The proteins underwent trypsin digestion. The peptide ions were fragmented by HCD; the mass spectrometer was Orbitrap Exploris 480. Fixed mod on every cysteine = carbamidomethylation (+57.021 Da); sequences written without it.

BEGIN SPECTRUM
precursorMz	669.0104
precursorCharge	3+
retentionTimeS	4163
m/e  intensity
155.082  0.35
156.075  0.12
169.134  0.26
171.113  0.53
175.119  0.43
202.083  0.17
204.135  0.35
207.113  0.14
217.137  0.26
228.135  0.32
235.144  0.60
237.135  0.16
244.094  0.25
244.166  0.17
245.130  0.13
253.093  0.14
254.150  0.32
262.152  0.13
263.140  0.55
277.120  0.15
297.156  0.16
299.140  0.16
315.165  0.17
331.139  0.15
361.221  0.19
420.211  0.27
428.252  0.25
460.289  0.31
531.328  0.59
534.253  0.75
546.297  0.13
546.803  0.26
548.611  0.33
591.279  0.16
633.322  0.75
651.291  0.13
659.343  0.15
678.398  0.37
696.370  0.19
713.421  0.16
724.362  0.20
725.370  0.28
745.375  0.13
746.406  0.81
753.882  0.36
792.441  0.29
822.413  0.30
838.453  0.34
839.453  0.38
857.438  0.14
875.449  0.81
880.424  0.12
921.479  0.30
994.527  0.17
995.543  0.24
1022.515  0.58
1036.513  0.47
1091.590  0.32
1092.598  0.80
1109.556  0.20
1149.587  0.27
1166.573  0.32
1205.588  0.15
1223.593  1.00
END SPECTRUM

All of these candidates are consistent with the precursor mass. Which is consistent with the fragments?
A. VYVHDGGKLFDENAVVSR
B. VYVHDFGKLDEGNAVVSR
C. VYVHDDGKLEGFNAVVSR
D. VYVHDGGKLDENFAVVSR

D - VYVHDGGKLDENFAVVSR.

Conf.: 99%
Ion assignments:
mz,ion
175.12,y1
235.14,a2
245.13,b2-18
262.15,y2
263.14,b2
361.22,y3
420.21,b8-17^2
460.29,y4
531.33,y5
548.61,y15^3
659.34,y12-17^2
678.40,y6
696.37,y13^2
745.38,y14-17^2
753.88,y14^2
792.44,y7
822.41,y15^2
921.48,y8
1036.51,y9
1149.59,y10
Probably co-isolated: IGGSFELVNSEGK (2+, m/z 668.84): b2 171.11, y2 204.14, b3 228.14, b4 315.17, y5 534.25, b6 591.28, y6 633.32, y7 746.41, y8 875.45, y9 1022.52, y10 1109.56, y11 1166.57, y12 1223.59